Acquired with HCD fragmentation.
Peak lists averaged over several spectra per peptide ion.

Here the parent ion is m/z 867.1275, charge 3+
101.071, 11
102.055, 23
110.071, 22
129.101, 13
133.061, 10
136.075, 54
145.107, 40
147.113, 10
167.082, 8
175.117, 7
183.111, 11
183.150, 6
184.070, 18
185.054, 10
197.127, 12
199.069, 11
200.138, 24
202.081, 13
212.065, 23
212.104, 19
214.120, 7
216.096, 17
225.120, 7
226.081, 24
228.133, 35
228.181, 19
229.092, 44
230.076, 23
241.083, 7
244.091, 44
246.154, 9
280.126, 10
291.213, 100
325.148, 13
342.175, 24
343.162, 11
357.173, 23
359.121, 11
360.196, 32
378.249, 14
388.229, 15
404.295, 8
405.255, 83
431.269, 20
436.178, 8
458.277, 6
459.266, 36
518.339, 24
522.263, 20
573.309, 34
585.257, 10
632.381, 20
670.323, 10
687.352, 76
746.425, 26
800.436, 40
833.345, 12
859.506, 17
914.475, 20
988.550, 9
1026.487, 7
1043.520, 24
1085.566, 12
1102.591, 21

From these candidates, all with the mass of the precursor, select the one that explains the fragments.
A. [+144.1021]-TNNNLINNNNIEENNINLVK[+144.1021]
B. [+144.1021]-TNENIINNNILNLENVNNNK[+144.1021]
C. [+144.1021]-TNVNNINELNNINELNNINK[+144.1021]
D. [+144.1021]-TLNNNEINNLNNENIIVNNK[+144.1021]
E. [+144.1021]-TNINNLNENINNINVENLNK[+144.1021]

C, peptide [+144.1021]-TNVNNINELNNINELNNINK[+144.1021].

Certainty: 99%
Fragment annotation: 291.213 [y1]; 405.255 [y2]; 518.339 [y3]; 632.381 [y4]; 746.425 [y5]; 859.506 [y6]; 988.550 [y7]; 1102.591 [y8]; 246.154 [b1]; 360.196 [b2]; 459.266 [b3]; 573.309 [b4]; 687.352 [b5]; 800.436 [b6]; 914.475 [b7]; 1043.520 [b8]; 388.229 [y2-NH3]; 1085.566 [y8-NH3]; 670.323 [b5-NH3]; 1026.487 [b8-NH3]; 431.269 [a3]; 200.138 [internal-NI-CO]; 214.120 [internal-NV]; 216.096 [internal-NE-CO]; 226.081 [internal-NE-H2O]; 228.133 [internal-NI]; 229.092 [internal-NN]; 244.091 [internal-NE]; 342.175 [internal-NNI]; 357.173 [internal-INE]; 102.055 [Imm-E]; 145.107 [whole tag]